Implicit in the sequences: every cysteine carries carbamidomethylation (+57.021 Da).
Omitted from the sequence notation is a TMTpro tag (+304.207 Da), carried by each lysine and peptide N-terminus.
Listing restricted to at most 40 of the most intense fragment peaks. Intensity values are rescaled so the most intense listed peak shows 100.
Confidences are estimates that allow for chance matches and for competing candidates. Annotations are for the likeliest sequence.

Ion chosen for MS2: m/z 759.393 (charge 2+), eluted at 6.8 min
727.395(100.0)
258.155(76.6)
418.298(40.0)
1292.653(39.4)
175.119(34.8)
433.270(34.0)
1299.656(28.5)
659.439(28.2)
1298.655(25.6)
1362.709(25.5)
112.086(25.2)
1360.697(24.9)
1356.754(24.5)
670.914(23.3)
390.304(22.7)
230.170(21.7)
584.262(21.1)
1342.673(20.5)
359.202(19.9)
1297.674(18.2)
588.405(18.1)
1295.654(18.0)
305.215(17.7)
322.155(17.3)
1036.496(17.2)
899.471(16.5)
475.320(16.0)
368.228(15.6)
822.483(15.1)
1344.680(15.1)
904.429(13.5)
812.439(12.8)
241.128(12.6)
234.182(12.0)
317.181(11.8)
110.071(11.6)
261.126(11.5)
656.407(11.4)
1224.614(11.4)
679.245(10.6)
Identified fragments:
175.119: y1
322.155: y2
418.298: b1
475.320: b2
588.405: b3
659.439: b4
258.155: y2-CH4SO
390.304: a1
727.395: precursor-CH4SO++
112.086: immonium R-NH3
305.215: cleaved tag
Proposed peptides:
1) IGLAVCYDM[+15.9949]R	99%
Modifications: oxidation on M9
Molecular formula: C59[13C]7H109N15[15N]2O19S2
Calculated mass: 1516.7703 Da
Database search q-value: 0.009
Protein: Deaminated glutathione amidase (NIT1, Q86X76)
Species: Homo sapiens
Observed mass: 1516.771 Da
Order not shown by the fragments: V5-D8

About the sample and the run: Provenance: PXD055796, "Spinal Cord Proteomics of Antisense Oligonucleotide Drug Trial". Sampled organism(s): Homo sapiens. Urea lysis, LysC/trypsin digestion, HLB desalting, TMT labelling with a pooled internal standard per batch, high-pH reversed-phase offline fractionation, nano C18 180-min gradient, data-dependent HCD MS/MS on Orbitrap Astral. Experimental condition: run type: fraction series; material: spinal cord tissue; extract: high-pH reversed-phase peptide fraction; fraction: 05. Enzyme: trypsin. Note that the data were acquired on Orbitrap Astral with HCD fragmentation.